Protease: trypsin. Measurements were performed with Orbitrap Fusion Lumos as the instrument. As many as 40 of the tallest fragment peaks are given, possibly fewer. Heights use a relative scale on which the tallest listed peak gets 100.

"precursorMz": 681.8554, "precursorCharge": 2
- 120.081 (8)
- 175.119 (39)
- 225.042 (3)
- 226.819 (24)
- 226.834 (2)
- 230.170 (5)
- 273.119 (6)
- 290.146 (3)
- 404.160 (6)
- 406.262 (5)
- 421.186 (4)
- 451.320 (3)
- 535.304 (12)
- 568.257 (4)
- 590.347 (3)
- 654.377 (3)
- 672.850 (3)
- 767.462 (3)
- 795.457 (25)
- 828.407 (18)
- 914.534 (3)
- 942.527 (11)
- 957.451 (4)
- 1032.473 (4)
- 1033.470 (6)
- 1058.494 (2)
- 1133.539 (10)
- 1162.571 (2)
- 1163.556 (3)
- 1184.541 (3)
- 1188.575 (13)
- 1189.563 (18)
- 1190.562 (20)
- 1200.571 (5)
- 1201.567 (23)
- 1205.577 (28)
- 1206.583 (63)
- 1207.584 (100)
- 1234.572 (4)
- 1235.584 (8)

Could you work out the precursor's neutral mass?
Neutral mass = 2 × (m/z − 1.00728) = 1361.696 Da.

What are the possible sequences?
1. (+304.21)-TEFLFMDR (firm, 99%)

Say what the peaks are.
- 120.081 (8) [imm F]
- 175.119 (39) [y1]
- 225.042 (3) [none]
- 226.819 (24) [none]
- 226.834 (2) [none]
- 230.170 (5) [none]
- 273.119 (6) [y2-NH3]
- 290.146 (3) [y2]
- 404.160 (6) [y3-NH3]
- 406.262 (5) [b1]
- 421.186 (4) [y3]
- 451.320 (3) [none]
- 535.304 (12) [b2]
- 568.257 (4) [y4]
- 590.347 (3) [none]
- 654.377 (3) [a3]
- 672.850 (3) [prec-H2O^2]
- 767.462 (3) [a4]
- 795.457 (25) [b4]
- 828.407 (18) [y6]
- 914.534 (3) [a5]
- 942.527 (11) [b5]
- 957.451 (4) [y7]
- 1032.473 (4) [none]
- 1033.470 (6) [none]
- 1058.494 (2) [none]
- 1133.539 (10) [none]
- 1162.571 (2) [none]
- 1163.556 (3) [none]
- 1184.541 (3) [none]
- 1188.575 (13) [none]
- 1189.563 (18) [none]
- 1190.562 (20) [none]
- 1200.571 (5) [none]
- 1201.567 (23) [none]
- 1205.577 (28) [none]
- 1206.583 (63) [none]
- 1207.584 (100) [none]
- 1234.572 (4) [none]
- 1235.584 (8) [none]